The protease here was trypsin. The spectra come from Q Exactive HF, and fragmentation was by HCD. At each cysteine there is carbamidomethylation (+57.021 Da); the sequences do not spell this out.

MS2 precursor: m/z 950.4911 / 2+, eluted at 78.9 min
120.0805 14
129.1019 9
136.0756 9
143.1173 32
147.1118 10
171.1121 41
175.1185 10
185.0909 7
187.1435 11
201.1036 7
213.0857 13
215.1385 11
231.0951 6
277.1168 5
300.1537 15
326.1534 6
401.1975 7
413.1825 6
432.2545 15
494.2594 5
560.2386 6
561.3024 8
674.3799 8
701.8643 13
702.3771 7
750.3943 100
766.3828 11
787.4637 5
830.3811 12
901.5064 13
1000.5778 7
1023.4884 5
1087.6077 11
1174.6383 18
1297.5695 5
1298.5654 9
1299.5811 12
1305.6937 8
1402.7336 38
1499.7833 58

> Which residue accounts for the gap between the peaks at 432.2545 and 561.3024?
It works out to 129.0479, which fits glutamate (E) (residue mass 129.0426).

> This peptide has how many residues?
Its length is 18 residues.

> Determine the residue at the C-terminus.
Arginine [R].

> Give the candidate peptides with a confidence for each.
AVETPPMSSVNLLEGLSR (secure, 99%)

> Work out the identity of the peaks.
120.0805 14 ?
129.1019 9 ?
136.0756 9 ?
143.1173 32 a2
147.1118 10 ?
171.1121 41 b2
175.1185 10 y1
185.0909 7 ?
187.1435 11 ?
201.1036 7 ?
213.0857 13 int ET-H2O
215.1385 11 ?
231.0951 6 int ET
277.1168 5 ?
300.1537 15 b3
326.1534 6 int PPM
401.1975 7 b4
413.1825 6 int PPMS
432.2545 15 y4
494.2594 5 ?
560.2386 6 ?
561.3024 8 y5
674.3799 8 y6
701.8643 13 y13(2+)
702.3771 7 ?
750.3943 100 y14(2+)
766.3828 11 ?
787.4637 5 y7
830.3811 12 ?
901.5064 13 y8
1000.5778 7 y9
1023.4884 5 ?
1087.6077 11 y10
1174.6383 18 y11
1297.5695 5 ?
1298.5654 9 ?
1299.5811 12 ?
1305.6937 8 ?
1402.7336 38 y13
1499.7833 58 y14

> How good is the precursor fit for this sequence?
We calculate m/z 950.4959, so the error is -5.0 ppm.